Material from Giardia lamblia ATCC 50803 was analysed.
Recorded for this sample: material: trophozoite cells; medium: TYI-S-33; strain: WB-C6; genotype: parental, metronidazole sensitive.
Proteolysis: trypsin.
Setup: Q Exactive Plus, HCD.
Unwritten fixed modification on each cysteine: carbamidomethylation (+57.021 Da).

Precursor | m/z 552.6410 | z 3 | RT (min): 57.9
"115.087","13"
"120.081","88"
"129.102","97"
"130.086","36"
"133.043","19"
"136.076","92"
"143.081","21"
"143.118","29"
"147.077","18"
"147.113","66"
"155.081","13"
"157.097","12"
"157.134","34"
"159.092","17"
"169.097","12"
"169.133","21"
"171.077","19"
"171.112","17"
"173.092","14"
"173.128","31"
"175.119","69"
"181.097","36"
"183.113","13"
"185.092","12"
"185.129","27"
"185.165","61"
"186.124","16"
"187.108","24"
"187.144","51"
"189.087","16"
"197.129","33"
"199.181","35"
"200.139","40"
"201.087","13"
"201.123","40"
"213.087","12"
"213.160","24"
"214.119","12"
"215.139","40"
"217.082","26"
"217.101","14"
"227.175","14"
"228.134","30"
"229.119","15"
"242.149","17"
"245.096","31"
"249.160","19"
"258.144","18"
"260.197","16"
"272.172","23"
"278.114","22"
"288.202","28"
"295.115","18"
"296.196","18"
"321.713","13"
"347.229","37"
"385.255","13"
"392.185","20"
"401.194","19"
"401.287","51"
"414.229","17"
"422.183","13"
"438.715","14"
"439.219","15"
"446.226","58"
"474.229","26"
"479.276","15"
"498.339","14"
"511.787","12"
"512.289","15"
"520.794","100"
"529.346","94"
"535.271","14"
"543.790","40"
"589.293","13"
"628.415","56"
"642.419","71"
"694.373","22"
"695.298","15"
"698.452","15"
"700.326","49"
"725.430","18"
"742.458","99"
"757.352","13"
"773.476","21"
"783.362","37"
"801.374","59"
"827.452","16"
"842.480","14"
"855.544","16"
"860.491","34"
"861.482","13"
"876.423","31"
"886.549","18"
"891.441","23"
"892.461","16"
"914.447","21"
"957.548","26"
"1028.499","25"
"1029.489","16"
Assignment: TTRDPETLNVQILR 99%
Chemical formula: C70H122N22O24; Precursor mass error: +0.6 ppm; Intensity explained: 23%; Bonds covered: 9 of 13; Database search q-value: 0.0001; Protein match: Uncharacterized protein (GL50803_0010527, A8B9P0); Residues: 121-134; Protein's organism: Giardia intestinalis; Precursor neutral mass: 1654.901 Da; Order not fixed by the main ion series: T1-D4, P5-E6
Explained peaks: y1 175.119, y2 288.202, y3 401.287, y4 529.346, y5 628.415, y6 742.458, y7 855.544, b4 474.229, b6 700.326, b7 801.374, b7 2+ 401.194, b9 1028.499, y6-NH3 725.430, b2-H2O 185.092, b7-H2O 783.362, b7-H2O 2+ 392.185